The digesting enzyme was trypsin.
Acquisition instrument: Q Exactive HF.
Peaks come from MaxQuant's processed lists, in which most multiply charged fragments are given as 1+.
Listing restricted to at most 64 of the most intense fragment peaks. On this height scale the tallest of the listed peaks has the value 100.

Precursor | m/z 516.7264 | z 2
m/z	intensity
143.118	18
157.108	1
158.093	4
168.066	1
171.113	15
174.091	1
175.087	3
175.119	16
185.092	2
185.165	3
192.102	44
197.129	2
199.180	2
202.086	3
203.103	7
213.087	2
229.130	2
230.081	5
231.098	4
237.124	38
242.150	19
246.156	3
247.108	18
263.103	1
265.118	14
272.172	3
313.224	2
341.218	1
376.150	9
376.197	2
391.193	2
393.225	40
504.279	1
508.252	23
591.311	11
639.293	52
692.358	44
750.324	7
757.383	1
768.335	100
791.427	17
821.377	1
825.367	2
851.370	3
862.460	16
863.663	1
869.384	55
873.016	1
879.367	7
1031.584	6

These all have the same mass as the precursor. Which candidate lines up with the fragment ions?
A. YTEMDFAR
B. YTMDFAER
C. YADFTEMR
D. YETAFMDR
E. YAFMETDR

Final answer: A, YTEMDFAR. The counts of b and y ions that match are 8 for A, 4 for B, 2 for C, 3 for D and 3 for E.

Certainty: 99%
Peak identities:
y1-H2O: 157.108
y1-NH3: 158.093
y1: 175.119
int TE-CO: 203.103
int TE-H2O: 213.087
y2-NH3: 229.130
int TE: 231.098
a2: 237.124
y2: 246.156
b2-H2O: 247.108
int DF: 263.103
b2: 265.118
b3-H2O: 376.150
y3-NH3: 376.197
y3: 393.225
y4: 508.252
y5: 639.293
y6-H2O: 750.324
y6: 768.335
y7-H2O: 851.370
y7: 869.384